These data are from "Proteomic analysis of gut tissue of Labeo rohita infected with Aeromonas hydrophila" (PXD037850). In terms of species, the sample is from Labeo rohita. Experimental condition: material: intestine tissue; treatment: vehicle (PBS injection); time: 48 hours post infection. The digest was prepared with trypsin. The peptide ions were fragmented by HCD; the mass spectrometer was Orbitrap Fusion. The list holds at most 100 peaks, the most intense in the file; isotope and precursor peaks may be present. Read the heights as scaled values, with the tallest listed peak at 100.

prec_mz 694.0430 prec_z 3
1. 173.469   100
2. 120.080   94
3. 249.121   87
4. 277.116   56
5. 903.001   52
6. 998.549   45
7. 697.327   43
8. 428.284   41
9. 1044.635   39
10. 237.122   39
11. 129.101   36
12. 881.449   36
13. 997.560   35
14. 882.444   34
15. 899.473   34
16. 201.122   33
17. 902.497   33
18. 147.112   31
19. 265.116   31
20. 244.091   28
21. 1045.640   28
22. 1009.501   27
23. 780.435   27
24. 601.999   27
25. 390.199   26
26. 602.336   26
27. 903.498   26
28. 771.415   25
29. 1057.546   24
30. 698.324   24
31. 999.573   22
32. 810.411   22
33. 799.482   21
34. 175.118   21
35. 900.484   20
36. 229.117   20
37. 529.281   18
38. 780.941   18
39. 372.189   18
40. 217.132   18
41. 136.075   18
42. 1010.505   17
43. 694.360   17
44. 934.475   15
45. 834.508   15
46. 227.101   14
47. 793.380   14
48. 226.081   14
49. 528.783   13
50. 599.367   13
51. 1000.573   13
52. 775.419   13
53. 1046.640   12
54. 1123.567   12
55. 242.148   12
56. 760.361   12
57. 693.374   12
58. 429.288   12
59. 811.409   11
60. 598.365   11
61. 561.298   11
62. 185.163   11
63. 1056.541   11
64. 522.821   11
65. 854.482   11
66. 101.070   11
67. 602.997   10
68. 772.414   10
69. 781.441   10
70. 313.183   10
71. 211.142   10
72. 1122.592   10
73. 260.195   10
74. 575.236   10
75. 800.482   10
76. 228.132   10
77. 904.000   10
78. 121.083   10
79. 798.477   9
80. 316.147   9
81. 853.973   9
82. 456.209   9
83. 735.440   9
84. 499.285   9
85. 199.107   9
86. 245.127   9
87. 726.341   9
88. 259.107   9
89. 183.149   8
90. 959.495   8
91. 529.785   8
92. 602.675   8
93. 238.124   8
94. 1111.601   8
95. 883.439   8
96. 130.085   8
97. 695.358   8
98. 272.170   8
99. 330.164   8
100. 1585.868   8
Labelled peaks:
147.112	y1 +K
735.440	y6
834.508	y7 +V
1044.635	y9 +PL
522.821	y9++
780.435	y14++
853.973	y15++ +F
902.497	y16++ +P
601.999	y16+++
277.116	b2 +FE
129.101	y1-H2O
130.085	y1-NH3
259.107	b2-H2O
249.121	a2
101.070	immonium Q
120.080	immonium F
121.083	immonium F iso1
602.336	y16+++ iso1
602.675	y16+++ iso2
780.941	y14++ iso1
781.441	y14++ iso2
854.482	y15++ iso1
903.001	y16++ iso1
903.498	y16++ iso2
904.000	y16++ iso3
1045.640	y9 iso1
1046.640	y9 iso2
Possible sequences:
#1 FEPFSNEGKPLVIQFTVK [99%]
Elemental formula: C99H150N22O27 | Monoisotopic mass: 2079.1041 Da | Matched intensity: 35% | Cleavages seen: 7 of 17 | Order not fixed by the main ion series: F1-E2, S5-K9, P10-L11, I13-V17
Likely also present: TYLQALPYFDR [z=2] - y1 175.118, b2 265.116, y5 697.327, y6 810.411, y7 881.449, y8 1009.501, y9 1122.592